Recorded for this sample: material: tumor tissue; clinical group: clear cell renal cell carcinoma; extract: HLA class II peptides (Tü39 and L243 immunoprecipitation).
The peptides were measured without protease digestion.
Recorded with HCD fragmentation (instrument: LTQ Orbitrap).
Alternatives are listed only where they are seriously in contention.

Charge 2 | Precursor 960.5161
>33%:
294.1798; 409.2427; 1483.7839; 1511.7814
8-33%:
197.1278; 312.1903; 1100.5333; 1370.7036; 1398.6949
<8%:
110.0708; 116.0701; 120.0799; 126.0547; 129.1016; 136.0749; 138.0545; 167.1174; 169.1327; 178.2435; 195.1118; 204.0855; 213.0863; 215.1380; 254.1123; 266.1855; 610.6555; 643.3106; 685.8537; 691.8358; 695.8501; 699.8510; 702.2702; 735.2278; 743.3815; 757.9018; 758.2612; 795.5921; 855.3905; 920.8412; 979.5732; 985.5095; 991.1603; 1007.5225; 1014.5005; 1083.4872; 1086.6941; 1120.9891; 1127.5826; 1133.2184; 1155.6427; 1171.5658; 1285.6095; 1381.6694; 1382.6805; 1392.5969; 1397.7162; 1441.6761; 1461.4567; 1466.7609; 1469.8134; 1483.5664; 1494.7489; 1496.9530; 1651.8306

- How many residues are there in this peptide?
  18 residues in total.

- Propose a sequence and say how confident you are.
  PSSPAFRIEDANLIPPVP
Match probability: 99%

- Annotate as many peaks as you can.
  116.0701 (y1), 120.0799 (F immonium), 167.1174 (internal PP-CO), 195.1118 (internal PP), 197.1278 (y2-H2O), 215.1380 (y2), 254.1123 (b3-H2O), 294.1798 (y3-H2O), 312.1903 (y3), 409.2427 (y4), 643.3106 (b12²⁺), 699.8510 (b13²⁺), 743.3815 (b7), 985.5095 (b9), 1100.5333 (b10), 1171.5658 (b11), 1285.6095 (b12), 1370.7036 (a13), 1381.6694 (b13-NH3), 1382.6805 (b13-NH3 isotope), 1398.6949 (b13), 1483.7839 (a14), 1494.7489 (b14-NH3), 1511.7814 (b14)

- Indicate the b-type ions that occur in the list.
  b7, b9, b10, b11, b12, b13 and b14.

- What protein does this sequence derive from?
  Thrombospondin-1 (THBS1, P07996), residues 54 to 71.